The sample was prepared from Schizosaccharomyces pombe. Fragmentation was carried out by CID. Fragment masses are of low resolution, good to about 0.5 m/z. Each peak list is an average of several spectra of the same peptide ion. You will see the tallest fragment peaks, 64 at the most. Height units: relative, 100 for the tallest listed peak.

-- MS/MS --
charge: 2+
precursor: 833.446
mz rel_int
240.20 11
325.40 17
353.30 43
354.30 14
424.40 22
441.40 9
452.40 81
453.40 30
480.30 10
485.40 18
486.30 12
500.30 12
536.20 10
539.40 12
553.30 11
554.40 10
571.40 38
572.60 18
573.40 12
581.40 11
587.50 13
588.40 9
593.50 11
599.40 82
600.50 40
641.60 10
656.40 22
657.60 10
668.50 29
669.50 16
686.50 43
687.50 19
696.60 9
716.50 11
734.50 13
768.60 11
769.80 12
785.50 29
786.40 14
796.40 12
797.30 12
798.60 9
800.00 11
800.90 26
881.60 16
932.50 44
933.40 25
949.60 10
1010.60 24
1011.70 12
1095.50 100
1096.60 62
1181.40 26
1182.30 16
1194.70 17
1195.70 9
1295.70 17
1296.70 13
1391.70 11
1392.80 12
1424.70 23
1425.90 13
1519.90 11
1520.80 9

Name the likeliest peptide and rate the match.
KLETVYFEGNPLQK 99%

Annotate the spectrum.
353.30,b3-18
441.40,b7^2
485.40,y4
553.30,b5-18
571.40,b5
572.60,b5 13C
581.40,y5-18
599.40,y5
600.50,y5 13C
656.40,y6
657.60,y6 13C
696.60,b12^2
716.50,b6-18
734.50,b6
785.50,y7
786.40,y7 13C
881.60,b7
932.50,y8
933.40,y8 13C
1010.60,b8
1011.70,b8 13C
1095.50,y9
1096.60,y9 13C
1194.70,y10
1195.70,y10 13C
1295.70,y11
1296.70,y11 13C
1391.70,b12
1392.80,b12 13C
1424.70,y12
1519.90,b13

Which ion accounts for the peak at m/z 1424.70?
You are looking at y12 at m/z 1424.70, which corresponds to the last 12 residues (ETVYFEGNPLQK), charge 1+.